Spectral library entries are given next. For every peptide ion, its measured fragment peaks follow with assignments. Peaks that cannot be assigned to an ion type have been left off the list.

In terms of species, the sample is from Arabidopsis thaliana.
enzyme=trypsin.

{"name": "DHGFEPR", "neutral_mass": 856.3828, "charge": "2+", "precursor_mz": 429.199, "mz_array": [175.119,195.088,225.098,235.083,253.093,255.145,272.171,292.105,310.114,371.685,401.212,420.194,457.182,471.195,548.279,586.226,605.306], "intensity_array": [0.226,0.029,0.201,0.112,0.594,0.208,0.678,0.036,0.138,0.139,0.027,0.083,0.034,0.032,0.130,0.046,1.000], "assignment": ["y_1+","int. HG","a_2+","b_2-H2O+","b_2+","y_2-NH3+","y_2+","b_3-H2O+","b_3+","y_6++","y_3+","precursor-H2O++","b_4+","int. HGFE","y_4+","b_5+","y_5+"]}
Estimated probability: 99%

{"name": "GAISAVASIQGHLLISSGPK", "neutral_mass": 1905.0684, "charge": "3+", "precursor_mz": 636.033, "mz_array": [143.117,159.077,171.111,173.127,201.124,226.155,240.134,242.149,244.165,254.149,258.144,272.160,301.186,311.169,329.181,382.208,386.201,388.215,400.217,457.240,475.250,559.814,568.821,588.334,625.365,668.880,695.391,701.418,704.399,753.932,789.452,814.499,823.961,832.967,951.557,1008.580,1119.613,1136.638,1249.719,1336.746,1407.787], "intensity_array": [0.090,0.091,0.105,0.120,0.160,0.084,0.100,0.164,0.212,0.140,0.230,0.066,0.127,0.164,0.240,0.112,0.056,0.108,0.079,0.052,0.317,0.172,0.150,0.234,0.202,0.492,0.120,0.298,1.000,0.685,0.418,0.324,0.084,0.938,0.271,0.825,0.204,0.653,0.160,0.308,0.155], "assignment": ["int. AV-CO","int. SA","int. AV","int. IS-CO","int. IS","y_2-H2O+","int. SAV-H2O","b_3+","y_2+","int. AIS-H2O","int. SAV","int. AIS","y_3+","b_4-H2O+","b_4+","b_5-H2O+","int. SIQG","y_4+","b_5+","y_5-H2O+","y_5+","y_11-H2O++","y_11++","y_6+","y_12++","y_13++","y_14-H2O++","y_7+","y_14++","y_15++","y_16++","y_8+","y_17-H2O++","y_17++","y_9+","y_10+","y_11-NH3+","y_11+","y_12+","y_13+","y_14+"]}
Estimated probability: 99%

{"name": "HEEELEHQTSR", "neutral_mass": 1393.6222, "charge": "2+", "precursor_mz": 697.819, "mz_array": [175.120,239.115,249.099,267.109,363.201,378.141,396.156,491.258,525.193,628.321,689.315,757.364,767.322,870.449,999.491,1128.529,1239.551,1257.568], "intensity_array": [0.058,0.187,0.144,0.624,0.045,0.193,0.061,0.194,0.077,0.331,0.165,0.301,0.061,0.300,0.268,1.000,0.061,0.671], "assignment": ["y_1+","a_2+","b_2-H2O+","b_2+","y_3+","b_3-H2O+","b_3+","y_4+","b_4+","y_5+","precursor-NH3++","y_6+","b_6+","y_7+","y_8+","y_9+","y_10-H2O+","y_10+"]}
Estimated probability: 99%